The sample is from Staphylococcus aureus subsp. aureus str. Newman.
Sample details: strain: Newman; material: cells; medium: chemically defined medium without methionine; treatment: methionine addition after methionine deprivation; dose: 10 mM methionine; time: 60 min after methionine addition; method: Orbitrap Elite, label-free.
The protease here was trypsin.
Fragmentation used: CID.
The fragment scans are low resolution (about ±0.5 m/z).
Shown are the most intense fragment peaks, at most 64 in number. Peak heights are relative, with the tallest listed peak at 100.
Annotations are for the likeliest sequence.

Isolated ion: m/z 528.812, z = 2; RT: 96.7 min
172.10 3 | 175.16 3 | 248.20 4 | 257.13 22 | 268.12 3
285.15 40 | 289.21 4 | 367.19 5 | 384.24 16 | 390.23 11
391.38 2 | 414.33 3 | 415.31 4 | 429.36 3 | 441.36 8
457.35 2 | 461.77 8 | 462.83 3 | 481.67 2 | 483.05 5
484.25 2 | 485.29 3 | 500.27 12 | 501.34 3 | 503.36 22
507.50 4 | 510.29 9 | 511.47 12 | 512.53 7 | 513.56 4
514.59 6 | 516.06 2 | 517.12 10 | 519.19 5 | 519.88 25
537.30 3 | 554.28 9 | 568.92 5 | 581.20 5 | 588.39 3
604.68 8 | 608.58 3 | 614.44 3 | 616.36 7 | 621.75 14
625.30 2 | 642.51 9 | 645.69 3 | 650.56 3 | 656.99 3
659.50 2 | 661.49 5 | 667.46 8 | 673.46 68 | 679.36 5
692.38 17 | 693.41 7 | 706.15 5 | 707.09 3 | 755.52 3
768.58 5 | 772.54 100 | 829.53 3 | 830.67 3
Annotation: {"172.10": "b1+", "175.16": "y1+", "257.13": "a2+", "268.12": "b2-NH3+", "285.15": "b2+", "289.21": "y2+", "367.19": "b3-NH3+", "384.24": "b3+", "390.23": "y3+", "391.38": "y3+ isotope", "441.36": "b4+", "485.29": "y4-H2O+", "503.36": "y4+", "519.88": "precursor-H2O++", "537.30": "b5-NH3+", "554.28": "b5+", "616.36": "y5+", "667.46": "b6+", "673.46": "y6+", "755.52": "y7-NH3+", "768.58": "b7+", "772.54": "y7+"}
Leading candidate: [Carbamidomethyl]-NLVGILTNR
ID confidence: 0.85
Mods: carbamidomethylation on the N-terminus
Elemental formula: C45H81N15O14
Monoisotopic mass: 1055.6087 Da
Intensity explained: 62%
From protein: Inosine-5'-monophosphate dehydrogenase (guaB, P65169)
Protein positions: 133-141
Organism: Staphylococcus aureus
Measured neutral mass: 1055.609 Da